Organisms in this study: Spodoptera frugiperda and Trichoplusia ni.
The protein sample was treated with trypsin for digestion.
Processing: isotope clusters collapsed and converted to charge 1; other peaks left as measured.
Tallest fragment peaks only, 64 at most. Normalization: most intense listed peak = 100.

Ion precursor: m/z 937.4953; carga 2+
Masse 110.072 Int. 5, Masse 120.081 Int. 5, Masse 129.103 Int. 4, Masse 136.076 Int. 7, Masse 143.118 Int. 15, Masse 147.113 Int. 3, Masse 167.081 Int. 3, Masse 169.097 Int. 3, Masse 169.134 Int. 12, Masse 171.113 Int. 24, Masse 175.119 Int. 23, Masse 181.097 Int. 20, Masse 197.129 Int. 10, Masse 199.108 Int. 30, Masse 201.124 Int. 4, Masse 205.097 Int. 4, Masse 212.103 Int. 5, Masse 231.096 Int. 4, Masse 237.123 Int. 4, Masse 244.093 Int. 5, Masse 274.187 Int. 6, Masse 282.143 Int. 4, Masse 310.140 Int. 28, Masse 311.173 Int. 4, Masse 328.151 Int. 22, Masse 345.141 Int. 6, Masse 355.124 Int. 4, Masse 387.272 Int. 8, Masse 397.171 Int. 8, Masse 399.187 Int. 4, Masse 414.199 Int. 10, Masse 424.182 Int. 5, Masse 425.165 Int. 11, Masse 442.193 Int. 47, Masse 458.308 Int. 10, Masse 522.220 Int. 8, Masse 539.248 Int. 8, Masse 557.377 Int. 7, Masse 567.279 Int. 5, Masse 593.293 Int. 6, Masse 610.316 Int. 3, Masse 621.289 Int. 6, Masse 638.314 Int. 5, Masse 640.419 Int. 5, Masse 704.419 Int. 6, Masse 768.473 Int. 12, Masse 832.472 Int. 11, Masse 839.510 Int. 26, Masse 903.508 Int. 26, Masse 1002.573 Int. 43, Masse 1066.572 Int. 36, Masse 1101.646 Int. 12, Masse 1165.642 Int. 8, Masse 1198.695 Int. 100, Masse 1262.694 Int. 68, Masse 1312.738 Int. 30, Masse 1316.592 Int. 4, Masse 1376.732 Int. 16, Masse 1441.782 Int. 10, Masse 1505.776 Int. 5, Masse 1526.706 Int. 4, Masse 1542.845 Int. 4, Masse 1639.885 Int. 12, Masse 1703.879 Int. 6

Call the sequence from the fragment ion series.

Precursor at m/z 937.4953 and 2+, hence neutral mass 1872.976 Da.

y ladder (C-terminus first), start = water + proton (19.018):
y1 175.119: +156.101 = R
y2 274.187: +99.068 = V
y3 387.272: +113.085 = L/I
y4 458.308: +71.036 = A
y5 557.377: +99.069 = V
y6 704.419: +147.042 = M(+15.99)
y7 832.472: +128.053 = Q
y8 903.508: +71.036 = A
y9 1066.572: +163.064 = Y
y10 1165.642: +99.070 = V
y11 1262.694: +97.052 = P
y12 1376.732: +114.038 = N
y13 1505.776: +129.044 = E
y15 1703.879: +198.103 = a gap (could be P + T, in either order)
Beyond the last y ion, up to the whole peptide (MH+): 170.10 = a gap (could be A + V, or G + L/I, in either order)

Partial sequence: [170.10 Da][198.103 Da]ENPVYAQM[Oxidation]VALVR. L = Leu or Ile.

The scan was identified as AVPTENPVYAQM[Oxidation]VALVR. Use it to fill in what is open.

- AV: calculated 170.106, observed 170.10
- PT: calculated 198.100, observed 198.103
The whole peptide comes to 1872.977 Da, against 1872.976 measured.

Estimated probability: 99%
Peak annotations:
175.12 y(1)
274.19 y(2)
387.27 y(3)
458.31 y(4)
557.38 y(5)
704.42 y(6)
832.47 y(7)
903.51 y(8)
1066.57 y(9)
1165.64 y(10)
1262.69 y(11)
1376.73 y(12)
1505.78 y(13)
1703.88 y(15)
171.11 b(2)
640.42 y(6)-CH4SO
768.47 y(7)-CH4SO
839.51 y(8)-CH4SO
1002.57 y(9)-CH4SO
1101.65 y(10)-CH4SO
1198.70 y(11)-CH4SO
1312.74 y(12)-CH4SO
1441.78 y(13)-CH4SO
1639.89 y(15)-CH4SO
143.12 a(2)
310.14 internal PTE-H2O
311.17 internal NPV
328.15 internal PTE
345.14 internal TEN
442.19 internal PTEN
539.25 internal PTENP
638.31 internal PTENPV
136.08 immonium Y